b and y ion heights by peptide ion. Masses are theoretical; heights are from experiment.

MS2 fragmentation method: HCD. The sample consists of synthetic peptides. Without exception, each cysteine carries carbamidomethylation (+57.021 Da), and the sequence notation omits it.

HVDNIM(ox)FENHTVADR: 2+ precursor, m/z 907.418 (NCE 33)
m/z:175.119 | int:769 | annotation:y(1)
m/z:237.135 | int:1000 | annotation:b(2)
m/z:361.183 | int:177 | annotation:y(3)
m/z:460.251 | int:116 | annotation:y(4)
m/z:466.204 | int:283 | annotation:b(4)
m/z:561.299 | int:138 | annotation:y(5)
m/z:579.289 | int:304 | annotation:b(5)
m/z:812.401 | int:210 | annotation:y(7)
m/z:1088.512 | int:250 | annotation:y(9)
m/z:1577.701 | int:168 | annotation:y(13)

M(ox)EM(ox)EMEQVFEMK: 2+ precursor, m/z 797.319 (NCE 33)
m/z:147.113 | int:479 | annotation:y(1)
m/z:277.085 | int:687 | annotation:b(2)
m/z:278.153 | int:1000 | annotation:y(2)
m/z:407.196 | int:374 | annotation:y(3)
m/z:424.121 | int:362 | annotation:b(3)
m/z:553.163 | int:204 | annotation:b(4)
m/z:554.264 | int:883 | annotation:y(4)
m/z:653.333 | int:382 | annotation:y(5)
m/z:684.204 | int:80 | annotation:b(5)
m/z:781.391 | int:276 | annotation:y(6)
m/z:813.246 | int:85 | annotation:b(6)
m/z:910.434 | int:586 | annotation:y(7)
m/z:941.305 | int:166 | annotation:b(7)
m/z:1040.373 | int:90 | annotation:b(8)
m/z:1041.474 | int:560 | annotation:y(8)
m/z:1170.517 | int:555 | annotation:y(9)
m/z:1317.552 | int:187 | annotation:y(10)
m/z:1446.595 | int:56 | annotation:y(11)

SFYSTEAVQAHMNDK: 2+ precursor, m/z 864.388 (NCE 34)
m/z:147.113 | int:469 | annotation:y(1)
m/z:235.108 | int:1000 | annotation:b(2)
m/z:262.140 | int:121 | annotation:y(2)
m/z:376.183 | int:344 | annotation:y(3)
m/z:398.171 | int:217 | annotation:b(3)
m/z:485.203 | int:93 | annotation:b(4)
m/z:507.223 | int:366 | annotation:y(4)
m/z:644.282 | int:678 | annotation:y(5)
m/z:715.319 | int:546 | annotation:y(6)
m/z:843.378 | int:483 | annotation:y(7)
m/z:942.446 | int:492 | annotation:y(8)
m/z:1013.483 | int:698 | annotation:y(9)
m/z:1142.526 | int:442 | annotation:y(10)
m/z:1243.574 | int:406 | annotation:y(11)
m/z:1330.606 | int:637 | annotation:y(12)
m/z:1493.669 | int:184 | annotation:y(13)

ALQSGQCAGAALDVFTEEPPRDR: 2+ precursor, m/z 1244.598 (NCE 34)
m/z:175.119 | int:114 | annotation:y(1)
m/z:185.128 | int:14 | annotation:b(2)
m/z:290.146 | int:23 | annotation:y(2)
m/z:313.187 | int:18 | annotation:b(3)
m/z:400.219 | int:14 | annotation:b(4)
m/z:457.241 | int:12 | annotation:b(5)
m/z:585.299 | int:18 | annotation:b(6)
m/z:640.353 | int:159 | annotation:y(5)
m/z:745.330 | int:8 | annotation:b(7)
m/z:769.395 | int:31 | annotation:y(6)
m/z:816.367 | int:19 | annotation:b(8)
m/z:836.918 | int:17 | annotation:y(15)(2+)
m/z:872.437 | int:10 | annotation:y(16)(2+)
m/z:944.425 | int:24 | annotation:b(10)
m/z:952.452 | int:9 | annotation:y(17)(2+)
m/z:999.485 | int:10 | annotation:y(8)
m/z:1015.463 | int:14 | annotation:b(11)
m/z:1016.481 | int:18 | annotation:y(18)(2+)
m/z:1088.508 | int:18 | annotation:y(20)(2+)
m/z:1128.547 | int:9 | annotation:b(12)
m/z:1243.574 | int:30 | annotation:b(13)
m/z:1245.622 | int:1000 | annotation:y(10)
m/z:1342.642 | int:6 | annotation:b(14)
m/z:1360.649 | int:9 | annotation:y(11)

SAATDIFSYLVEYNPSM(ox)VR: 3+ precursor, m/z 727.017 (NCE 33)
m/z:159.076 | int:374 | annotation:b(2)
m/z:175.119 | int:430 | annotation:y(1)
m/z:230.114 | int:174 | annotation:b(3)
m/z:274.187 | int:88 | annotation:y(2)
m/z:303.157 | int:154 | annotation:y(5)(2+)
m/z:331.161 | int:80 | annotation:b(4)
m/z:360.179 | int:26 | annotation:y(6)(2+)
m/z:446.188 | int:125 | annotation:b(5)
m/z:506.232 | int:37 | annotation:y(8)(2+)
m/z:508.255 | int:108 | annotation:y(4)
m/z:559.272 | int:73 | annotation:b(6)
m/z:605.308 | int:1000 | annotation:y(5)
m/z:706.341 | int:33 | annotation:b(7)
m/z:719.350 | int:436 | annotation:y(6)
m/z:793.373 | int:79 | annotation:b(8)
m/z:882.414 | int:386 | annotation:y(7)
m/z:956.436 | int:79 | annotation:b(9)
m/z:1011.456 | int:414 | annotation:y(8)
m/z:1046.506 | int:223 | annotation:y(18)(2+)
m/z:1069.520 | int:65 | annotation:b(10)
m/z:1110.525 | int:244 | annotation:y(9)
m/z:1168.589 | int:41 | annotation:b(11)
m/z:1223.609 | int:92 | annotation:y(10)

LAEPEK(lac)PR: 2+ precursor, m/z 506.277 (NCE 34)
m/z:175.119 | int:226 | annotation:y(1)
m/z:185.128 | int:381 | annotation:b(2)
m/z:272.172 | int:288 | annotation:y(2)
m/z:314.171 | int:36 | annotation:b(3)
m/z:349.695 | int:328 | annotation:y(5)(2+)
m/z:472.288 | int:152 | annotation:y(3)
m/z:601.330 | int:129 | annotation:y(4)
m/z:698.383 | int:1000 | annotation:y(5)
m/z:827.426 | int:215 | annotation:y(6)
m/z:898.463 | int:157 | annotation:y(7)

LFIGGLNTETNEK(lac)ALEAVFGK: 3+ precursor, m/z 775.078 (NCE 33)
m/z:147.113 | int:152 | annotation:y(1)
m/z:204.134 | int:458 | annotation:y(2)
m/z:261.158 | int:672 | annotation:y(5)(2+)
m/z:261.160 | int:672 | annotation:b(2)
m/z:351.203 | int:1000 | annotation:y(3)
m/z:374.244 | int:46 | annotation:b(3)
m/z:382.221 | int:12 | annotation:y(7)(2+)
m/z:431.265 | int:27 | annotation:b(4)
m/z:450.271 | int:302 | annotation:y(4)
m/z:488.287 | int:122 | annotation:b(5)
m/z:517.798 | int:42 | annotation:y(9)(2+)
m/z:521.308 | int:417 | annotation:y(5)
m/z:601.371 | int:85 | annotation:b(6)
m/z:650.351 | int:470 | annotation:y(6)
m/z:715.414 | int:73 | annotation:b(7)
m/z:745.380 | int:30 | annotation:b(13)(2+)
m/z:763.435 | int:612 | annotation:y(7)
m/z:780.899 | int:16 | annotation:b(14)(2+)
m/z:816.461 | int:89 | annotation:b(8)
m/z:834.472 | int:892 | annotation:y(8)
m/z:945.504 | int:79 | annotation:b(9)
m/z:1034.588 | int:321 | annotation:y(9)
m/z:1160.595 | int:34 | annotation:b(11)
m/z:1163.631 | int:118 | annotation:y(10)
m/z:1277.674 | int:76 | annotation:y(11)
m/z:1289.637 | int:227 | annotation:b(12)
m/z:1378.721 | int:91 | annotation:y(12)
m/z:1489.753 | int:33 | annotation:b(13)
m/z:1507.764 | int:35 | annotation:y(13)
m/z:1560.790 | int:20 | annotation:b(14)
m/z:1608.812 | int:23 | annotation:y(14)

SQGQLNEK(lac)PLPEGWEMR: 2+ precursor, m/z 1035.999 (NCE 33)
m/z:175.119 | int:87 | annotation:y(1)
m/z:216.098 | int:159 | annotation:b(2)
m/z:273.119 | int:78 | annotation:b(3)
m/z:306.159 | int:90 | annotation:y(2)
m/z:401.178 | int:103 | annotation:b(4)
m/z:514.262 | int:43 | annotation:b(5)
m/z:678.303 | int:139 | annotation:y(5)
m/z:757.348 | int:36 | annotation:b(7)
m/z:904.398 | int:433 | annotation:y(7)
m/z:1017.482 | int:36 | annotation:y(8)
m/z:1114.535 | int:1000 | annotation:y(9)
m/z:1314.651 | int:239 | annotation:y(10)
m/z:1443.694 | int:148 | annotation:y(11)
m/z:1557.737 | int:153 | annotation:y(12)
m/z:1636.797 | int:65 | annotation:b(14)
m/z:1670.821 | int:35 | annotation:y(13)

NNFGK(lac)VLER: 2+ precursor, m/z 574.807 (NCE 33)
m/z:175.119 | int:1000 | annotation:y(1)
m/z:229.093 | int:688 | annotation:b(2)
m/z:304.162 | int:188 | annotation:y(2)
m/z:376.162 | int:177 | annotation:b(3)
m/z:417.246 | int:399 | annotation:y(3)
m/z:516.314 | int:588 | annotation:y(4)
m/z:716.430 | int:155 | annotation:y(5)
m/z:773.452 | int:753 | annotation:y(6)
m/z:920.520 | int:281 | annotation:y(7)

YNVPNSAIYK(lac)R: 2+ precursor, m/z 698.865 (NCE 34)
m/z:175.119 | int:98 | annotation:y(1)
m/z:278.114 | int:683 | annotation:b(2)
m/z:375.235 | int:34 | annotation:y(2)
m/z:377.182 | int:39 | annotation:b(3)
m/z:510.777 | int:99 | annotation:y(8)(2+)
m/z:538.298 | int:80 | annotation:y(3)
m/z:560.311 | int:28 | annotation:y(9)(2+)
m/z:617.333 | int:16 | annotation:y(10)(2+)
m/z:651.382 | int:82 | annotation:y(4)
m/z:722.420 | int:71 | annotation:y(5)
m/z:809.452 | int:106 | annotation:y(6)
m/z:923.495 | int:136 | annotation:y(7)
m/z:1020.547 | int:1000 | annotation:y(8)
m/z:1119.616 | int:84 | annotation:y(9)
m/z:1233.659 | int:13 | annotation:y(10)

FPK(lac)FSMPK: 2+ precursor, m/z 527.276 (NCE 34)
m/z:147.113 | int:628 | annotation:y(1)
m/z:244.166 | int:829 | annotation:y(2)
m/z:245.128 | int:173 | annotation:b(2)
m/z:445.245 | int:291 | annotation:b(3)
m/z:453.741 | int:1000 | annotation:y(7)(2+)
m/z:462.238 | int:385 | annotation:y(4)
m/z:609.307 | int:282 | annotation:y(5)
m/z:809.423 | int:223 | annotation:y(6)
m/z:906.475 | int:346 | annotation:y(7)